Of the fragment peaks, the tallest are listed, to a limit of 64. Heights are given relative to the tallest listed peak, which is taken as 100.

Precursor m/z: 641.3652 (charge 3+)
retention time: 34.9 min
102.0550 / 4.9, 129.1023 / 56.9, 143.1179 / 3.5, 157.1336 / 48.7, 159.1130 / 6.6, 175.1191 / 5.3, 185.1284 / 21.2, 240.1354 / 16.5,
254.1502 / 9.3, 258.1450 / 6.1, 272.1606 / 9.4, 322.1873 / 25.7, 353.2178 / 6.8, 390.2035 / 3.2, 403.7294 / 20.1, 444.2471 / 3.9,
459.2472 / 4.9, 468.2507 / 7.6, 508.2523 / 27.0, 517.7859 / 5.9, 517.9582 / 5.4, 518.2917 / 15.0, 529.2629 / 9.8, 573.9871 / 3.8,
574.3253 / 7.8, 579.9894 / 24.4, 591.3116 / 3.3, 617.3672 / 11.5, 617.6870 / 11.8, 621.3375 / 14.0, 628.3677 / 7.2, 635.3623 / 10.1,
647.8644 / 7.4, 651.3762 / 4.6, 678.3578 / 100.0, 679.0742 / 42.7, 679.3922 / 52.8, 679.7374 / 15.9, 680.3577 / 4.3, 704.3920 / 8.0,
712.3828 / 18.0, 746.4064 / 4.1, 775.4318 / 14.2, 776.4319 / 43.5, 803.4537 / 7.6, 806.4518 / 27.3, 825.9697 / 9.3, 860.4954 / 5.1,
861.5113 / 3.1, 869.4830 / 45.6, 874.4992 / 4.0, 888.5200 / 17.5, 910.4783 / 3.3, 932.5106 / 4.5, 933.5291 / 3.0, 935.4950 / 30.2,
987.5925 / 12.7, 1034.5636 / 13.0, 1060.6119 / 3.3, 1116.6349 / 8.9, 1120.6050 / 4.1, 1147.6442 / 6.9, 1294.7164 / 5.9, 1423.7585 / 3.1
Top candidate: ALSVKEFLVEKGIGEFR (0.99)
Modifications: none
Calculated monoisotopic mass: 1921.0673 Da
Bonds covered: 15 of 16
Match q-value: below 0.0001
Measured neutral mass: 1921.074 Da
Peaks accounted for:
* 678.3578 = y6
* 157.1336 = a2
* 869.4830 = y15^2
* 776.4319 = y13^2
* 935.4950 = y8
* 806.4518 = y7
* 508.2523 = y4
* 322.1873 = y2
* 579.9894 = y15^3
* 185.1284 = b2
* 403.7294 = y7^2
* 712.3828 = y12^2
* 888.5200 = b8
* 240.1354 = int KE-H2O
* 775.4318 = b7
* 621.3375 = y5
* 1034.5636 = y9
* 987.5925 = b9
* 617.6870 = y16^3
* 635.3623 = precursor-H2O^3
* 272.1606 = b3
* 825.9697 = y14^2
* 254.1502 = b3-H2O
* 1116.6349 = b10
* 574.3253 = y10^2
* 468.2507 = y8^2
* 647.8644 = y11^2
* 628.3677 = b6
* 1147.6442 = y10
* 353.2178 = b4-H2O
* 258.1450 = int KE
* 517.7859 = y9^2
* 1294.7164 = y11
* 175.1191 = y1
* 459.2472 = y8-H2O^2
* 102.0550 = imm. E
* 651.3762 = b12^2
* 444.2471 = int SVKE
* 390.2035 = int EFL
* 1423.7585 = y12

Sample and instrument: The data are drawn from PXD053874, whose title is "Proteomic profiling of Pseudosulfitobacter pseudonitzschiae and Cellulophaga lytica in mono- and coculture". Species listed for the study: Cellulophaga lytica and Pseudosulfitobacter pseudonitzschiae. Digestion protease: trypsin. Fragment spectra were generated by HCD and measured on Orbitrap Exploris 480.